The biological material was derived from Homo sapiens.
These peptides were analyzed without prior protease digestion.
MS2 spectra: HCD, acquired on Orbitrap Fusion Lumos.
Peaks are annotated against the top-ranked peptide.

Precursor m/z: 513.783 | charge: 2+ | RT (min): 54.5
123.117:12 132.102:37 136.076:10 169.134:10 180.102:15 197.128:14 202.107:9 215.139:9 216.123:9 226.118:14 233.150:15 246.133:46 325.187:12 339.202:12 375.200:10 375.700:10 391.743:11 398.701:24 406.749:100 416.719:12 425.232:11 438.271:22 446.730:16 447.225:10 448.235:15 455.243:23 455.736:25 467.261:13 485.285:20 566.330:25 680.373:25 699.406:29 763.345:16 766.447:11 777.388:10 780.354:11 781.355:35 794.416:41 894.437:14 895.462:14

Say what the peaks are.
132.102  y1 +I
233.150  y2 +T
197.128  b2 +VP
325.187  b3 +Q
438.271  b4 +L
566.330  b5 +Q
680.373  b6 +N
794.416  b7 +N
895.462  b8 +T
215.139  y2-H2O
777.388  b7-NH3
169.134  a2
339.202  internal PQL
467.261  internal PQLQ

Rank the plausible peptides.
#1 VPQLQNNTI	98%

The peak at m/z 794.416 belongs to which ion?
You are looking at b7 at m/z 794.416, which corresponds to the first 7 residues (VPQLQNN), charge 1+.

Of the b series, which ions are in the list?
b2, b3, b4, b5, b6, b7 and b8.